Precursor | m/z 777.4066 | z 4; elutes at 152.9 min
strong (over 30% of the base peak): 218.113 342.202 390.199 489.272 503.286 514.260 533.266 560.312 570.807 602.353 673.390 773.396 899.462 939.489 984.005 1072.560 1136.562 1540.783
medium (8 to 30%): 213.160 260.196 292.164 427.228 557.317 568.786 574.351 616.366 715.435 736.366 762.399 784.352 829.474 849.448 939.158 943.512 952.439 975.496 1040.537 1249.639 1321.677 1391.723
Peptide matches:
1. YKEEIVHQLPSNKPEELENNVDQILK 0.90
Monoisotopic mass: 3105.5982 Da
Precursor error: -0.3 ppm
From protein: Adenylate kinase isoenzyme 6 (AK6, Q9Y3D8)
Organism: Homo sapiens
Residues the ladder does not order: Y1-K2, E3-V6, P10-K13, P14-L17, D22-I24, L25-K26
Assigned peaks: 260.20: y2; 292.16: b2; 342.20: internal-EIV; 427.23: internal-PSNK; 514.26: b8^2+; 570.81: b9^2+; 616.37: y5; 715.44: y6; 762.40: b6; 829.47: y7; 899.46: b7; 939.16: y24^3+; 939.49: y24^3+ isotope; 943.51: y8; 975.50: y17-NH3^2+; 984.01: y17^2+; 1040.54: y18^2+; 1072.56: y9; 1540.78: y13

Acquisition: Species sampled: Homo sapiens. Sample details: strain: K562; treatment: none (nuclear proteome); extract: nuclear extract, FASP digest; method: label-free, UPS2 spike-in. Fragmented by HCD.